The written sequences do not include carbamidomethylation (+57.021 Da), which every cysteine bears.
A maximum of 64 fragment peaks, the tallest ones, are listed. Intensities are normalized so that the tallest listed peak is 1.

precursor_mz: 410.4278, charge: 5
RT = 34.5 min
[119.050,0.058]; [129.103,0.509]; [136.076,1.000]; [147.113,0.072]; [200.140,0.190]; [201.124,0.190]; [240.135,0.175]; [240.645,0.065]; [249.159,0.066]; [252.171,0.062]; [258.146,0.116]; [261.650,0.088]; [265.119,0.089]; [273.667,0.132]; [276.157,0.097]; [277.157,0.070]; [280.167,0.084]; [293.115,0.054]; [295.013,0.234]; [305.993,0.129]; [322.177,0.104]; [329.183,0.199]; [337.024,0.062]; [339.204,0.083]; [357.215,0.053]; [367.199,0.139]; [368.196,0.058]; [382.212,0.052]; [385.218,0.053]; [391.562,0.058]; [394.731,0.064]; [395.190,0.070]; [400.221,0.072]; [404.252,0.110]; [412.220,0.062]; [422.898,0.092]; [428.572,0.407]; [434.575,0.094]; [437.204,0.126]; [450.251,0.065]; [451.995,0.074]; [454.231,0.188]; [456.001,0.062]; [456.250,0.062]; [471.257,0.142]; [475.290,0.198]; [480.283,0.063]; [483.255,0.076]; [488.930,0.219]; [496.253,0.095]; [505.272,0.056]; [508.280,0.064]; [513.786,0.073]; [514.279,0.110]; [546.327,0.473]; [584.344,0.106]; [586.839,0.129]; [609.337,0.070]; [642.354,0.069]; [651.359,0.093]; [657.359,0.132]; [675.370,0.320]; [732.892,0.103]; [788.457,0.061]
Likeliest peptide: NLKDIYEKQQLEAAKEK [high, 99%]
Modified residues: none; Chemical formula: C90H150N24O30; Precursor error: +3.7 ppm; Explained intensity: 66%; Species: Homo sapiens; Measured neutral mass: 2047.103 Da; Residues whose order the peaks leave open: N1-D4, K8-Q10
Annotation:
ion	m/z
y1	147.113
y2	276.157
y3	404.252
y4	475.290
y5	546.327
y5^2+	273.667
y6	675.370
y7	788.457
y7^2+	394.731
y10^2+	586.839
y10^3+	391.562
y11^2+	651.359
y11^3+	434.575
y12^2+	732.892
y12^3+	488.930
b4	471.257
b5	584.344
y1-H2O	129.103
y2-H2O	258.146
y6-H2O	657.359
y6-H2O^2+	329.183
y8-NH3^2+	450.251
y9-H2O^2+	513.786
y9-NH3^2+	514.279
y11-H2O^2+	642.354
b3-NH3	339.204
b4-NH3	454.231
a2	200.140
internal IY-CO	249.159
internal YE-CO	265.119
internal IY	277.157
internal YE	293.115
internal LKD	357.215
internal EAAK	400.221
Y immonium	136.076

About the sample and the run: The sample was obtained from Homo sapiens. The proteins underwent trypsin digestion. Spectra were acquired by HCD fragmentation.